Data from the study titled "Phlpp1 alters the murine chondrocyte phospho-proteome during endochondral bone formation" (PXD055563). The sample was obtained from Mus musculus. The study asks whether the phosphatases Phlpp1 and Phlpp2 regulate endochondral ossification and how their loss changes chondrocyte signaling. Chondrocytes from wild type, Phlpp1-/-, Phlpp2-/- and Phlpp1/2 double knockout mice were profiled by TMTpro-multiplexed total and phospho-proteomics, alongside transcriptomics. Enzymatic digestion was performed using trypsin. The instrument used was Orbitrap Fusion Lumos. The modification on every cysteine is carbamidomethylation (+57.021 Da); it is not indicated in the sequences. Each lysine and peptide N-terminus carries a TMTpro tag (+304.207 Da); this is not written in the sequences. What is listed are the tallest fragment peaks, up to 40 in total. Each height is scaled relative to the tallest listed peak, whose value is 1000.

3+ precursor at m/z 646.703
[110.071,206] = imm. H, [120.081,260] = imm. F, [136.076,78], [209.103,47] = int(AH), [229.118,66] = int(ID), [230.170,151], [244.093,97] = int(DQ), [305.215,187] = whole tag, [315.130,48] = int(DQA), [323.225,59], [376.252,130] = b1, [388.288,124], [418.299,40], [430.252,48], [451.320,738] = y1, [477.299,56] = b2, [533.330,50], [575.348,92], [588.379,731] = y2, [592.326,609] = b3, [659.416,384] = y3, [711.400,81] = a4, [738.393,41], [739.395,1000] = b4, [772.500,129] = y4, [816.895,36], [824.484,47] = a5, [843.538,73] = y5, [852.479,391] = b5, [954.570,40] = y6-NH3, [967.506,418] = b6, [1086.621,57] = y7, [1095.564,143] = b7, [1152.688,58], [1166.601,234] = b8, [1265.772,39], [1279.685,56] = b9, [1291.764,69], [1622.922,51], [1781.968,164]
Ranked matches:
#1 ATDFIDQALAHK (99%)
Modified residues: only the fixed ones; Formula: C75[13C]14H142N18[15N]4O25; Explained intensity: 85%; Cleavages seen: 11 of 11; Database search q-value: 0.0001; Protein: Dual specificity protein phosphatase 3 (Dusp3, Q9D7X3); Location: 105-116; Observed mass: 1937.087 Da